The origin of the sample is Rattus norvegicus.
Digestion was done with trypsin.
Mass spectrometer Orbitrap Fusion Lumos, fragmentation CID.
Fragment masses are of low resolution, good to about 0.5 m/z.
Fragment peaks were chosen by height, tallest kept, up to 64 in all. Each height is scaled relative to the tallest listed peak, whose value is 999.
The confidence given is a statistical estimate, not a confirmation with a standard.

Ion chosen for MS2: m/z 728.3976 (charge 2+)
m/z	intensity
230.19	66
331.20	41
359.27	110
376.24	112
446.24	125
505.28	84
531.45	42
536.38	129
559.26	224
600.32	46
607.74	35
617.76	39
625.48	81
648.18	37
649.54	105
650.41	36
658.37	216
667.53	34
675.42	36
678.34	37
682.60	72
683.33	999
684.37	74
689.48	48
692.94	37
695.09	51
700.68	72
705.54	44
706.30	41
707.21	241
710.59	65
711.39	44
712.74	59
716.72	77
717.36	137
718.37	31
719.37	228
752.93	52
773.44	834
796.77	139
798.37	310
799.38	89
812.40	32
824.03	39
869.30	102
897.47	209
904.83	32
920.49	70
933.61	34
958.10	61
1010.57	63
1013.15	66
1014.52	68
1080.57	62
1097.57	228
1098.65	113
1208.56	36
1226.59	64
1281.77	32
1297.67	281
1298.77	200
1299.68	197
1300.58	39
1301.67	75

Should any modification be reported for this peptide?
Yes, the peptide has a TMT 6/10/11-plex tag on the N-terminus, carbamidomethylation on C7 and a TMT 6/10/11-plex tag on K8.

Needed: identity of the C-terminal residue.
Lysine, written K.

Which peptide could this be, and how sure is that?
[TMT6plex]-ESLVDFC[Carbamidomethyl]K[TMT6plex]
Confidence: almost certain, 99%

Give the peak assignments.
y3 (683.33); b5 (773.44); y4 (798.37); p-H2O++ (719.37); y7 (1097.57); b3 (559.26); b4 (658.37); y5 (897.47); y2 (536.38); b2 (446.24); y7 isotope (1098.65); y1 (376.24); b1 or y1-NH3 (359.27); y4 isotope (799.38); y3 isotope (684.37); b6 (920.49); y6 (1010.57); a3 (531.45); a1 (331.20)

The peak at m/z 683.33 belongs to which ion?
m/z 683.33 is assigned as y3, that is, the last 3 residues (FCK), charge 1+.

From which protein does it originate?
Hydroxyacyl-coenzyme A dehydrogenase, mitochondrial (Hadh, Q9WVK7), residues 195 to 202 (shared; other genes: 1).

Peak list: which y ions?
y1, y2, y3, y4, y5, y6 and y7.

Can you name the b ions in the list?
b2, b3, b4, b5 and b6.